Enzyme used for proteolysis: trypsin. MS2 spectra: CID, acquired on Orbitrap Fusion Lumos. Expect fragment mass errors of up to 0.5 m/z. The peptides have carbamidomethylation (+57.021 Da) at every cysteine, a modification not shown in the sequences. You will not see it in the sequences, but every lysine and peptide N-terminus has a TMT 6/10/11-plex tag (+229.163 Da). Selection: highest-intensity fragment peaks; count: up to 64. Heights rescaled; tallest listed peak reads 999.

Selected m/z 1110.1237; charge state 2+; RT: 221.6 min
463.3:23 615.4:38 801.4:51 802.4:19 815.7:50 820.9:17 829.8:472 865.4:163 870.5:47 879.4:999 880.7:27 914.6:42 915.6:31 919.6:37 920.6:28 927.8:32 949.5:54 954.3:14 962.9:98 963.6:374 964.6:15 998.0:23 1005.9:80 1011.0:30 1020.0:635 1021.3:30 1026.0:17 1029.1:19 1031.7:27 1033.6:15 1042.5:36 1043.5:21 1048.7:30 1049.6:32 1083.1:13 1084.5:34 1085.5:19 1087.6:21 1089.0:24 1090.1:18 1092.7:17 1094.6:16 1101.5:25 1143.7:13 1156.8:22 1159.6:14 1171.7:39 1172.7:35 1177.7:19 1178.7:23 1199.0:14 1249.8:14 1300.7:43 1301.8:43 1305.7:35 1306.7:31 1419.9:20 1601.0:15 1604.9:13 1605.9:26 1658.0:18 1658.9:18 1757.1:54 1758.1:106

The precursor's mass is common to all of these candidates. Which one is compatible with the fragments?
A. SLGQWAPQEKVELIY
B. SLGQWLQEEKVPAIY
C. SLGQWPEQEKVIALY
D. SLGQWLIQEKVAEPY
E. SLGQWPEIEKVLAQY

It is B, SLGQWLQEEKVPAIY. Per candidate, the matched b and y ions number 5 for A, 19 for B, 7 for C, 7 for D and 5 for E.

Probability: 99%
Annotation:
b(11)(2+) 879.4
b(14)(2+) 1020.0
b(10)(2+) 829.8
b(13)(2+) 962.9
b(11) 1757.1
b(5) 801.4
b(9) isotope 1301.8
b(9) 1300.7
b(6) 914.6
b(8) 1171.7
b(4) 615.4
y(6) 919.6
y(9) 1305.7
b(8) isotope 1172.7
b(6) isotope 915.6
y(9) isotope 1306.7
y(7) 1048.7
y(6) isotope 920.6
y(7)-NH3 1031.7
y(4) 463.3
b(5) isotope 802.4
b(10) 1658.0
b(10) isotope 1658.9